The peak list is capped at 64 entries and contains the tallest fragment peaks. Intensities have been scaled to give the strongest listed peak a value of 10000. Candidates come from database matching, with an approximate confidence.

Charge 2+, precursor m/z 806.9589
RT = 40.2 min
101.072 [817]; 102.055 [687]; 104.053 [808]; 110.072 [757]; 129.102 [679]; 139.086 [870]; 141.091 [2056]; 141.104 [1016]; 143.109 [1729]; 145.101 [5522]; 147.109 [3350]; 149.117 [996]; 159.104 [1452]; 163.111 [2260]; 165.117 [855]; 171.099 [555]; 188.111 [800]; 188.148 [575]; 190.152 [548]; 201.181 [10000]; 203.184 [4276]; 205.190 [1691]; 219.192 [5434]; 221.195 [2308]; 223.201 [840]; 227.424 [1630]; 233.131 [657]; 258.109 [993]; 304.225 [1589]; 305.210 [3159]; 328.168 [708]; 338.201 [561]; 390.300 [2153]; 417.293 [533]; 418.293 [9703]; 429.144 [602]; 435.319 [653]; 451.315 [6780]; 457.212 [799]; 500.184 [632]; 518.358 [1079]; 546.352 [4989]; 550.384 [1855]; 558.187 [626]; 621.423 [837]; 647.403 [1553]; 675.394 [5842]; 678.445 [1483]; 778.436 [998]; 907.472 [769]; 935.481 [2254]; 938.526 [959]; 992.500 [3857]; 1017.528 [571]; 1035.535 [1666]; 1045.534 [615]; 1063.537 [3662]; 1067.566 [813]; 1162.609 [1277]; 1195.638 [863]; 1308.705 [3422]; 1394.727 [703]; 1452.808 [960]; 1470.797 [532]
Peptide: [iTRAQ8plex]-LQEMEGAVK[iTRAQ8plex] - confident
Matched intensity: 47%
Cleavages seen: 7 of 8
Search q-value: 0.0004
Precursor neutral mass: 1611.903 Da
Peak labels: 451.315 is y1, 550.384 is y2, 621.423 is y3, 678.445 is y4, 938.526 is y6, 1067.566 is y7, 1195.638 is y8, 418.293 is b1, 546.352 is b2, 675.394 is b3, 935.481 is b5, 992.500 is b6, 1063.537 is b7, 1162.609 is b8, 1045.534 is b7-H2O, 390.300 is a1, 518.358 is a2, 647.403 is a3, 1035.535 is a7, 258.109 is int(QE), 101.072 is immonium Q, 102.055 is immonium E, 104.053 is immonium M, 305.210 is intact tag

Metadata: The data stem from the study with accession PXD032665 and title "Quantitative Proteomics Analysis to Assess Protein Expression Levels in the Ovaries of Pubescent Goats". The sample comes from Capra hircus. Protease for the digest: trypsin. Recorded on Q Exactive HF.